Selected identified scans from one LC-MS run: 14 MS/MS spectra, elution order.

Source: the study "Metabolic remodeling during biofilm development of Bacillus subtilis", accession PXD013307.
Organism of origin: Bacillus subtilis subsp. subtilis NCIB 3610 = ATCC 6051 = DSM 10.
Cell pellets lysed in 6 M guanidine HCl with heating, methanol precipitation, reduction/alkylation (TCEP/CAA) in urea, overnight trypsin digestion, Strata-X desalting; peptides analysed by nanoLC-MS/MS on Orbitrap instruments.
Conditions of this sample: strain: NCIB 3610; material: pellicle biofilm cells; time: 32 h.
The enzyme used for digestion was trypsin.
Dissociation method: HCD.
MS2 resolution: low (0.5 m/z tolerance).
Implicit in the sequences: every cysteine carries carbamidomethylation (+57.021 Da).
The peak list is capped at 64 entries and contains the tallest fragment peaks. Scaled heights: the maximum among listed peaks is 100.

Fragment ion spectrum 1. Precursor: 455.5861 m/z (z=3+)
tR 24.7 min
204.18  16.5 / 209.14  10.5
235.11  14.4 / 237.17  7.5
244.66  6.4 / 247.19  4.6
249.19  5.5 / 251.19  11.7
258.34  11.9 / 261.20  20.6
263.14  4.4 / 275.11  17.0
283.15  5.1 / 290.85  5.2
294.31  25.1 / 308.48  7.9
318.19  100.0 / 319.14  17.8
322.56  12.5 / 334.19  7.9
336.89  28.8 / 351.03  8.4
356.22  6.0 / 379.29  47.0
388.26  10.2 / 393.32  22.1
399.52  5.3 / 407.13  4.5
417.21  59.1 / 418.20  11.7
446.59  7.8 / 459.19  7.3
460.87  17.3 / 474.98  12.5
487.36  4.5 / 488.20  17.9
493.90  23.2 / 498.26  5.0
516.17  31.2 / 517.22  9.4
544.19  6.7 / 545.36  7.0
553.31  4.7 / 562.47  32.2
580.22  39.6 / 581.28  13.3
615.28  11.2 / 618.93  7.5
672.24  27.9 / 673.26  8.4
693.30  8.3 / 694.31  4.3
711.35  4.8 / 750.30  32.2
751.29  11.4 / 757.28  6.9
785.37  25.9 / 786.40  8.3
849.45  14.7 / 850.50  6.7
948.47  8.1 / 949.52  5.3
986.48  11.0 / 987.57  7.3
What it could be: {"GAIHHVGLYVGGGK": "secure, 99%"}
Explained peaks: 204.18 [y2], 209.14 [y5++], 261.20 [y3], 290.85 [y6++], 318.19 [y4], 336.89 [b7++], 379.29 [b4], 393.32 [b8++], 417.21 [y5], 418.20 [y5 13C], 474.98 [b9++], 488.20 [a5], 493.90 [y10++], 498.26 [b5-H2O], 516.17 [b5], 517.22 [b5 13C], 562.47 [y11++], 580.22 [y6], 615.28 [b6], 618.93 [y12++], 672.24 [b7], 673.26 [b7 13C], 693.30 [y7], 694.31 [y7 13C], 750.30 [y8], 751.29 [y8 13C], 785.37 [b8], 786.40 [b8 13C], 849.45 [y9], 850.50 [y9 13C], 948.47 [b9], 949.52 [b9 13C], 986.48 [y10], 987.57 [y10 13C]

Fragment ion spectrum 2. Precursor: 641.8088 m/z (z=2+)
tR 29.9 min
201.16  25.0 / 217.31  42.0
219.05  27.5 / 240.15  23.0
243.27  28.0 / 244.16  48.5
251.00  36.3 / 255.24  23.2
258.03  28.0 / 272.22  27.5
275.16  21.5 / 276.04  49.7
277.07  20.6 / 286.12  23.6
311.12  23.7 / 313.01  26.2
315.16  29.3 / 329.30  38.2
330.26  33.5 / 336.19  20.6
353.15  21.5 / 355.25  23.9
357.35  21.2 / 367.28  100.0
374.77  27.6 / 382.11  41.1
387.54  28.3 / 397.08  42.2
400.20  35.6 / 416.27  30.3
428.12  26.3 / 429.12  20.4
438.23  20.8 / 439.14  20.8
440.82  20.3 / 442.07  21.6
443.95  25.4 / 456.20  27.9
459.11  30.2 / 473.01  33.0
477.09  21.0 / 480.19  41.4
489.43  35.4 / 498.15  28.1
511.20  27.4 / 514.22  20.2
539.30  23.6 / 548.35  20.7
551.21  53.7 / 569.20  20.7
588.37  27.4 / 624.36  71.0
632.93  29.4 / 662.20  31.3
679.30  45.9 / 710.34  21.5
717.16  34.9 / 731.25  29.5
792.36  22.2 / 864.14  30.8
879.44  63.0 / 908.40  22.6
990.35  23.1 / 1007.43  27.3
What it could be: {"DCQSIQAIGYK": "secure, 99%"}
Explained peaks: 258.03 [b2-H2O], 276.04 [b2], 367.28 [y3], 473.01 [b4-H2O], 480.19 [y4], 551.21 [y5], 632.93 [precursor-H2O++], 679.30 [y6], 792.36 [y7], 879.44 [y8], 1007.43 [y9]

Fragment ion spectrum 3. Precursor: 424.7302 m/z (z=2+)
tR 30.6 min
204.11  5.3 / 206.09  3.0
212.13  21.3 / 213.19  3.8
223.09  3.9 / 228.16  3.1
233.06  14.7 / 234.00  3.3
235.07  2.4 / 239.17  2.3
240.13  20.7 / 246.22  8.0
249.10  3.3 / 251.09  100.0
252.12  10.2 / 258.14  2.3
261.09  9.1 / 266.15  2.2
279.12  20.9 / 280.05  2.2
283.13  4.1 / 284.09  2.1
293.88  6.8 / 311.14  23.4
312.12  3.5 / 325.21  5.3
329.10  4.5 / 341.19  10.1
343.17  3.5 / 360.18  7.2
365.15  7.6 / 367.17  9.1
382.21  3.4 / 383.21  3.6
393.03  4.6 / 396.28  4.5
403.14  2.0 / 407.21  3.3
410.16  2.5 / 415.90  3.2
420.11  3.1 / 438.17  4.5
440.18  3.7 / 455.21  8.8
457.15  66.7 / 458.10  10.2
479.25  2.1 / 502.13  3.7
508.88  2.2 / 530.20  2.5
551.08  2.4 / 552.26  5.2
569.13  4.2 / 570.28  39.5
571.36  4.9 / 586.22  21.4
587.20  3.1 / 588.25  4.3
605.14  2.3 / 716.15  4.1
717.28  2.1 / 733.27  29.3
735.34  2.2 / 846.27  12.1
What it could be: {"DYLPNVK": "secure, 99%"}
Explained peaks: 228.16 [y2-H2O], 246.22 [y2], 251.09 [a2], 261.09 [b2-H2O], 279.12 [b2], 343.17 [y3-NH3], 360.18 [y3], 367.17 [y6++], 440.18 [y4-NH3], 457.15 [y4], 458.10 [y4 13C], 570.28 [y5], 571.36 [y5 13C], 586.22 [b5-NH3], 587.20 [b5-NH3 13C], 733.27 [y6]

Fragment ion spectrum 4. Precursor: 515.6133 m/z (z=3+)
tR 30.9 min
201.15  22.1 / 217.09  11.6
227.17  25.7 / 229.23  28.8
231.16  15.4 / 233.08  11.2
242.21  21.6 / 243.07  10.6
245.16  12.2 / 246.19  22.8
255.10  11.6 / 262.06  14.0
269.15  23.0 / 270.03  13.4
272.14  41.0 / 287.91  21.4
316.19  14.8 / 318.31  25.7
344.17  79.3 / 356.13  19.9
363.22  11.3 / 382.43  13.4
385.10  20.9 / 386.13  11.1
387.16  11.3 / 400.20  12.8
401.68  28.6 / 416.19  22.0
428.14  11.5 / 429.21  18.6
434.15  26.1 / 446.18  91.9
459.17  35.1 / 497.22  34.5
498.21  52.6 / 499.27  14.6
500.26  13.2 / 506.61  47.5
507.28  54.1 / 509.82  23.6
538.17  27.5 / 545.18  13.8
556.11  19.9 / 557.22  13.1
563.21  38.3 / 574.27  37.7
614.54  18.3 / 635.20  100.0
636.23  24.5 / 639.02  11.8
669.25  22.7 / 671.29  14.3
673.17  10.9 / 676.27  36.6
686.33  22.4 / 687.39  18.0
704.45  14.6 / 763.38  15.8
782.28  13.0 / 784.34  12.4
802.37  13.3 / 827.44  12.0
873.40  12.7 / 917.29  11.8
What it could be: {"HMTSVLLKPYEAR": "secure, 99%"}
Explained peaks: 229.23 [b4++], 246.19 [y2], 382.43 [y6++], 509.82 [precursor-H2O+++], 538.17 [y4], 556.11 [b5], 635.20 [y5], 636.23 [y5 13C], 639.02 [y11++], 669.25 [b6], 686.33 [b12++], 704.45 [y12++], 763.38 [y6], 782.28 [b7]

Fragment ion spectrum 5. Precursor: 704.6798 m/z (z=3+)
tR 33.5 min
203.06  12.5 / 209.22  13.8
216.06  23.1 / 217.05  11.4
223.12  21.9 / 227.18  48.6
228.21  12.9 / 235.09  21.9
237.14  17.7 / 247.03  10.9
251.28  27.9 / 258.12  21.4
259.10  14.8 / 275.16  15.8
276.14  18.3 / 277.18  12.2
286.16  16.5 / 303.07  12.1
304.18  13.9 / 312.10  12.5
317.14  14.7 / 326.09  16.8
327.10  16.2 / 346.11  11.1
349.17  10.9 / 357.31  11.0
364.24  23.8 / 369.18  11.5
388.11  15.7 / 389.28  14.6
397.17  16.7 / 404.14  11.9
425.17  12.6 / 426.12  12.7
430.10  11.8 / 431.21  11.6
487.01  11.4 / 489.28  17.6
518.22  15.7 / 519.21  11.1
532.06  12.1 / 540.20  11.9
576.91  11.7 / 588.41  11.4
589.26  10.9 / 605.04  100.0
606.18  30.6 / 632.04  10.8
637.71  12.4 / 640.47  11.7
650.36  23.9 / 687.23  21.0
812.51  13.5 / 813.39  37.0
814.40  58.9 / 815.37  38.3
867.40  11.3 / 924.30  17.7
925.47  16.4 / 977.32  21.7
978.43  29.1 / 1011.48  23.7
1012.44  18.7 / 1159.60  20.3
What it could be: {"LILNDSTNTESGYVSNQTR": "probable, 90%"}
Explained peaks: 227.18 [b2], 258.12 [y2-H2O], 276.14 [y2], 404.14 [y3], 487.01 [b9++], 518.22 [y4], 867.40 [y7], 924.30 [y8], 1011.48 [y9], 1012.44 [y9 13C]

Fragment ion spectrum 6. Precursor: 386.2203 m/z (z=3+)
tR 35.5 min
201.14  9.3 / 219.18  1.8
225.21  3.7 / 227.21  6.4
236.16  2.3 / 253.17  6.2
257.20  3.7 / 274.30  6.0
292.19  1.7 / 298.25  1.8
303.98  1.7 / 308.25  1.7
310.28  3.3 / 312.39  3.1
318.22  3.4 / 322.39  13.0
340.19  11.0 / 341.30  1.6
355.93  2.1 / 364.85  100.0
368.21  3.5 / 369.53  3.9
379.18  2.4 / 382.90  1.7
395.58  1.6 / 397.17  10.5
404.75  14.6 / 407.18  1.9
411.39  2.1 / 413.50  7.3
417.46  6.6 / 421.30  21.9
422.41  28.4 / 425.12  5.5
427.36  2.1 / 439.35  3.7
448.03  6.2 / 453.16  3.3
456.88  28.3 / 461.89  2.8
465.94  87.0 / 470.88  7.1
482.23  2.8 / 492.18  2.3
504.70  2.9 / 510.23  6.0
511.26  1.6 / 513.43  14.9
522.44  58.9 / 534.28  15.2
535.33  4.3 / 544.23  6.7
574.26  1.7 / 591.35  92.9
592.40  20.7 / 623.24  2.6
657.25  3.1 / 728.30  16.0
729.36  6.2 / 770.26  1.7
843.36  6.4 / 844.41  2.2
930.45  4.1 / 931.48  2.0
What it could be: {"LLSDHGIFVR": "secure, 99%"}
Explained peaks: 227.21 [b2], 274.30 [y2], 364.85 [y6++], 421.30 [y3], 422.41 [y7++], 456.88 [y8-H2O++], 465.94 [y8++], 513.43 [y9-H2O++], 522.44 [y9++], 534.28 [y4], 535.33 [y4 13C], 591.35 [y5], 592.40 [y5 13C], 623.24 [b6], 728.30 [y6], 729.36 [y6 13C], 843.36 [y7], 844.41 [y7 13C], 930.45 [y8], 931.48 [y8 13C]

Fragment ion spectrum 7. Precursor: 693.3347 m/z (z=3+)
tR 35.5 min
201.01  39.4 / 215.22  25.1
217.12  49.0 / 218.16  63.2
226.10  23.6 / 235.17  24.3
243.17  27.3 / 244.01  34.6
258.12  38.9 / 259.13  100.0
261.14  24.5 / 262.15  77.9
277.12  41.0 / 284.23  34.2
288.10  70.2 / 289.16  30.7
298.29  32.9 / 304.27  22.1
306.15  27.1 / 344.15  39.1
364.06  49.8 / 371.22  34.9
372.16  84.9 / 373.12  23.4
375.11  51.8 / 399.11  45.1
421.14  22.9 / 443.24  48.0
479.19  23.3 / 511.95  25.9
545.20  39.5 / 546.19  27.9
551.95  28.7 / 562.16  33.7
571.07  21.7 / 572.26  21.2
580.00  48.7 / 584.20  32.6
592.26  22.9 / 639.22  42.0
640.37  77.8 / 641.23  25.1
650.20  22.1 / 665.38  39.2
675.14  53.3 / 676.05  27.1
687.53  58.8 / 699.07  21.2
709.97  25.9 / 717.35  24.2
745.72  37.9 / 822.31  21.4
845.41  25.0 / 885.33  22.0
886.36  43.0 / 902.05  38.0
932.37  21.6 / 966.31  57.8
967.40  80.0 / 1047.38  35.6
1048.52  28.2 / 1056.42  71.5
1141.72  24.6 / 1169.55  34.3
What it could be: {"QM[Oxidation]LAEAGWKDTNGDGILDK": "secure, 99%"}
Explained peaks: 262.15 [y2], 375.11 [y3], 545.20 [y5], 571.07 [b5-H2O], 687.53 [precursor-H2O+++], 709.97 [y13++ or b13++], 717.35 [y7 or b7], 745.72 [y14++], 845.41 [y16++], 885.33 [b8-H2O], 902.05 [y17++], 932.37 [y9], 966.31 [b18++], 1047.38 [y10], 1048.52 [y10 13C]

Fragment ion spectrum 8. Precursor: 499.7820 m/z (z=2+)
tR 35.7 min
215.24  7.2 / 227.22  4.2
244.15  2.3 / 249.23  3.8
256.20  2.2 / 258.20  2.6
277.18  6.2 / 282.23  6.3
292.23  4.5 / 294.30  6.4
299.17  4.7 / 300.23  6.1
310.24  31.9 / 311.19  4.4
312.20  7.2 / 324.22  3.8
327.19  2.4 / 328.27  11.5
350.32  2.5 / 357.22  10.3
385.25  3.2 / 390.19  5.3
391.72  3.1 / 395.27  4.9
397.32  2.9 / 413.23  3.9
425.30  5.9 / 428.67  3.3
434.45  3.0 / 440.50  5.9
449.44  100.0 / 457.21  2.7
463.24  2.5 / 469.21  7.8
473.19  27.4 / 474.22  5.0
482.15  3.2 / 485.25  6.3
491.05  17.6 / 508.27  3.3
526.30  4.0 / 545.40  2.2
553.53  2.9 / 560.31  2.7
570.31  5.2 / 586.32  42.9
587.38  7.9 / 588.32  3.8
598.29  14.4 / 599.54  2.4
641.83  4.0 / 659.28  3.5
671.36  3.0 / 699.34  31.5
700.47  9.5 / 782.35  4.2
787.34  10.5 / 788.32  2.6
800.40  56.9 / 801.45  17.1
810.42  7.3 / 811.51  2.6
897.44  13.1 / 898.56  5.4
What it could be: {"TPTILYYK": "secure, 99%"}
Explained peaks: 300.23 [b3], 310.24 [y2], 395.27 [b4-H2O], 413.23 [b4], 449.44 [y7++], 473.19 [y3], 474.22 [y3 13C], 491.05 [precursor-H2O++], 508.27 [b5-H2O], 526.30 [b5], 586.32 [y4], 587.38 [y4 13C], 671.36 [b6-H2O], 699.34 [y5], 700.47 [y5 13C], 800.40 [y6], 801.45 [y6 13C], 897.44 [y7], 898.56 [y7 13C]

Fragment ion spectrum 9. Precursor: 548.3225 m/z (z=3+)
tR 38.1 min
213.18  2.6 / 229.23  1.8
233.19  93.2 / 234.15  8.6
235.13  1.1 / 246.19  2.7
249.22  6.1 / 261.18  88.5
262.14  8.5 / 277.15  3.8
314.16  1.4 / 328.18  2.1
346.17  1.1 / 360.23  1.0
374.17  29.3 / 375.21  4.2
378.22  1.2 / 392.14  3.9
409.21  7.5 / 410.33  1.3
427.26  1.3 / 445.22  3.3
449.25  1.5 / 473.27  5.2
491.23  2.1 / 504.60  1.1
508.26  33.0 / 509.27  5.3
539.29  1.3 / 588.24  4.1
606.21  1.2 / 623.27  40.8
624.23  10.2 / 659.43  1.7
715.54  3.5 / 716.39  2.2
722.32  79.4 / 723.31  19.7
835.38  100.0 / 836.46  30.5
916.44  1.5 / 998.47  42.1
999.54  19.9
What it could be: {"VILGSSAVSNPPFVKK": "probable, 90%"}
Explained peaks: 213.18 [b2], 261.18 [y4++], 374.17 [y3], 375.21 [y3 13C], 392.14 [y11+++], 508.26 [y9++], 715.54 [y6]

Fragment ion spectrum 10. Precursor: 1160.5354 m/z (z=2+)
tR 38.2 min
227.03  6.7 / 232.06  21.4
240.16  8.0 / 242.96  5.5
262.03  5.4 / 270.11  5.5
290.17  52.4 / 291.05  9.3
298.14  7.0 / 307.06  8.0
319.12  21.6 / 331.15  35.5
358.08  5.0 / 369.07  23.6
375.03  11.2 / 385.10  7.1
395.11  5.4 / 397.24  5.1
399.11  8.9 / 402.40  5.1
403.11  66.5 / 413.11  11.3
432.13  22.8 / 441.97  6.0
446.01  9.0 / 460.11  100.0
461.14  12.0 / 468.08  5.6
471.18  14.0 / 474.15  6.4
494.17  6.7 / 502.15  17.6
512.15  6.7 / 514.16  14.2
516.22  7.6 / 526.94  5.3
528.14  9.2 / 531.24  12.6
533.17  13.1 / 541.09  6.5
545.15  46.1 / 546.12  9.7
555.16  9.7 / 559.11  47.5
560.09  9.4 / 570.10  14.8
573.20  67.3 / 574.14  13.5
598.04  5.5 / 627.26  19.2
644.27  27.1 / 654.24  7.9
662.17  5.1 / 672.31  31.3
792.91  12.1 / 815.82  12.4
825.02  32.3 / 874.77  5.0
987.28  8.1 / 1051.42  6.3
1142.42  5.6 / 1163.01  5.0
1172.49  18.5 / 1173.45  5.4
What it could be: {"GICEIVPEADGQNQM[Oxidation]ETLSGR": "secure, 99%"}
Explained peaks: 232.06 [y2], 319.12 [y3], 331.15 [b3], 432.13 [y4 or a4], 441.97 [b4-H2O], 460.11 [b4], 461.14 [b4 13C], 516.22 [y5-NH3], 533.17 [y5], 545.15 [a5], 555.16 [b5-H2O], 573.20 [b5], 574.14 [b5 13C], 644.27 [a6 or y6-H2O], 654.24 [b6-H2O], 662.17 [y6], 672.31 [b6], 815.82 [y15-H2O++], 825.02 [y15++], 1051.42 [y9]

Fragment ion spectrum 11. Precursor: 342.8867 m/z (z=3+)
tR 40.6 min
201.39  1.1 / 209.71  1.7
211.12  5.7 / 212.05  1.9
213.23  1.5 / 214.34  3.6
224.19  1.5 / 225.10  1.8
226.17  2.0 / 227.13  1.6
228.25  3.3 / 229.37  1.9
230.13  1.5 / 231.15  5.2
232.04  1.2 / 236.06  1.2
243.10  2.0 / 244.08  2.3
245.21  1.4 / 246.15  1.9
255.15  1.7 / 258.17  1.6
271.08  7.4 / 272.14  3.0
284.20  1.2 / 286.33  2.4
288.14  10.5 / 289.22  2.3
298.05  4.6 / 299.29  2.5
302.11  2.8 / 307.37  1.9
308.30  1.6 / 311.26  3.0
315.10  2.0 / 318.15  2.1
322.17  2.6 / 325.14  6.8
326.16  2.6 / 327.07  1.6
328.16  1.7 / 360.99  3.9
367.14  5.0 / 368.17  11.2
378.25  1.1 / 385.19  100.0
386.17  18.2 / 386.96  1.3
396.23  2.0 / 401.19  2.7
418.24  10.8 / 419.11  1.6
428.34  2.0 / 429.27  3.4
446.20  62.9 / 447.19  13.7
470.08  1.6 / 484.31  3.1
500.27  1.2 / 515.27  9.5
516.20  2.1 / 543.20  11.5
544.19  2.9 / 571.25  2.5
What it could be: {"KLGFPVPIR": "probable, 90%"}
Explained peaks: 288.14 [y2], 368.17 [y3-NH3], 385.19 [y3], 386.17 [y3 13C], 446.20 [b4], 447.19 [b4 13C], 484.31 [y4], 515.27 [a5], 543.20 [b5], 544.19 [b5 13C]

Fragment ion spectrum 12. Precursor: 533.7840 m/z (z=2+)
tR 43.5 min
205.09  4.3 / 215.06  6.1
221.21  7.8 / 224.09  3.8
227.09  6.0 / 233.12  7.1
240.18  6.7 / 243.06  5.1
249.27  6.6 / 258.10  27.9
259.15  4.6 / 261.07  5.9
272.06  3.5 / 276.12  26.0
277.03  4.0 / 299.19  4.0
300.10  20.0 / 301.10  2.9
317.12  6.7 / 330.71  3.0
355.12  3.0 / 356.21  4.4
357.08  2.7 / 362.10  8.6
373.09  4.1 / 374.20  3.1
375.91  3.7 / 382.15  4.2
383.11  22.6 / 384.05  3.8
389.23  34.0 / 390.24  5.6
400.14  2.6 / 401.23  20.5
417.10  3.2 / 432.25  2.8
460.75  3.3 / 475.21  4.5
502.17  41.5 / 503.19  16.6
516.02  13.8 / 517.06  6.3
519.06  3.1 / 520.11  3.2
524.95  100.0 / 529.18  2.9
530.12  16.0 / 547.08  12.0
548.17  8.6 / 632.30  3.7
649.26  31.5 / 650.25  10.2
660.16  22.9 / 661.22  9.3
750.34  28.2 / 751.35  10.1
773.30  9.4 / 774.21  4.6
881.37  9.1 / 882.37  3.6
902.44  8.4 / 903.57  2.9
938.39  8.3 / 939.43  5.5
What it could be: {"QGMTFLLEK": "secure, 99%"}
Explained peaks: 258.10 [y2-H2O], 276.12 [y2], 300.10 [b3-NH3], 317.12 [b3], 389.23 [y3], 390.24 [y3 13C], 400.14 [b4-H2O], 502.17 [y4], 503.19 [y4 13C], 524.95 [precursor-H2O++], 547.08 [b5-H2O], 632.30 [y5-NH3], 649.26 [y5], 650.25 [y5 13C], 660.16 [b6-H2O], 750.34 [y6], 751.35 [y6 13C], 773.30 [b7-H2O], 881.37 [y7], 882.37 [y7 13C], 902.44 [b8-H2O], 903.57 [b8-H2O 13C], 938.39 [y8], 939.43 [y8 13C]

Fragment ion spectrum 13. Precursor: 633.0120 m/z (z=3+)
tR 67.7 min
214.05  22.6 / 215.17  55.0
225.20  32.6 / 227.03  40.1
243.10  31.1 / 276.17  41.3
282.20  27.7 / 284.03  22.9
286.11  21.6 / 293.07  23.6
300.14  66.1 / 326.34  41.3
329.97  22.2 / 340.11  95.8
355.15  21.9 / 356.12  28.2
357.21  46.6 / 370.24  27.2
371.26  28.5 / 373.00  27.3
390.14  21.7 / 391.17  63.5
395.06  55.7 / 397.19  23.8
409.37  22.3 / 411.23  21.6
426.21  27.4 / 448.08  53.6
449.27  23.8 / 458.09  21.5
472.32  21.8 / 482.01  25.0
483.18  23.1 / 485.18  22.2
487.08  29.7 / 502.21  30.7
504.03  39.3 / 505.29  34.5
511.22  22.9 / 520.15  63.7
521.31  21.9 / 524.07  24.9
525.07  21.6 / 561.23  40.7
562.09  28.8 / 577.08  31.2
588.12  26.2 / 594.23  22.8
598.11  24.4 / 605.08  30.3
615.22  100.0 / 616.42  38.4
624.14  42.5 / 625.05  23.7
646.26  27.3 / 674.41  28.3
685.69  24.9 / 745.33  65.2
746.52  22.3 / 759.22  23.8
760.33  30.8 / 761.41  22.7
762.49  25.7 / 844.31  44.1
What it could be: {"EGLDIPEVSLVAILDADK": "probable, 90%"}
Explained peaks: 300.14 [b3], 448.08 [y4], 561.23 [y5], 577.08 [b11++], 674.41 [y6], 745.33 [y7], 746.52 [y7 13C], 844.31 [y8]

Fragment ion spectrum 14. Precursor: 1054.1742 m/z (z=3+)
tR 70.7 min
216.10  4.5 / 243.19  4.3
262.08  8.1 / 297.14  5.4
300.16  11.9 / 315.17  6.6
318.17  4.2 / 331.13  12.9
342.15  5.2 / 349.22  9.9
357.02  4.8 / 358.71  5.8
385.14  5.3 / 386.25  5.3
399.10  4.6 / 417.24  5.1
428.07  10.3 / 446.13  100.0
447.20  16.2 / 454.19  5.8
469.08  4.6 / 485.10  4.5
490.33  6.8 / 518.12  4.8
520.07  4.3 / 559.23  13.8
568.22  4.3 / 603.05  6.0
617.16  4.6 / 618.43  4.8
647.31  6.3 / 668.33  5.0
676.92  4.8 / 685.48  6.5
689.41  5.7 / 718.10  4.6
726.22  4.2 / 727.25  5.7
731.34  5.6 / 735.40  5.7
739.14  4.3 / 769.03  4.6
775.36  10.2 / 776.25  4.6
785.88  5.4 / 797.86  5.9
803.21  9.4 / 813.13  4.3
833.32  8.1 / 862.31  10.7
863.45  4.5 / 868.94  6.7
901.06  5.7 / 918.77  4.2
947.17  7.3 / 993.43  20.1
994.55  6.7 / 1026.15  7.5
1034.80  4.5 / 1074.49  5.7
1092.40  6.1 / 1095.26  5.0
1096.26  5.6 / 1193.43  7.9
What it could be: {"ADSEDFSFVRDTVITAVNTVMSSEIPSDK": "probable, 90%"}
Explained peaks: 262.08 [y2], 331.13 [y3-H2O], 349.22 [y3], 385.14 [b4-H2O], 428.07 [y4-H2O], 446.13 [y4], 447.20 [y4 13C], 518.12 [b5], 559.23 [y5], 775.36 [y7], 776.25 [y7 13C], 833.32 [b15-H2O++], 862.31 [y8], 863.45 [y8 13C], 993.43 [y9], 994.55 [y9 13C], 1074.49 [y10-H2O], 1092.40 [y10]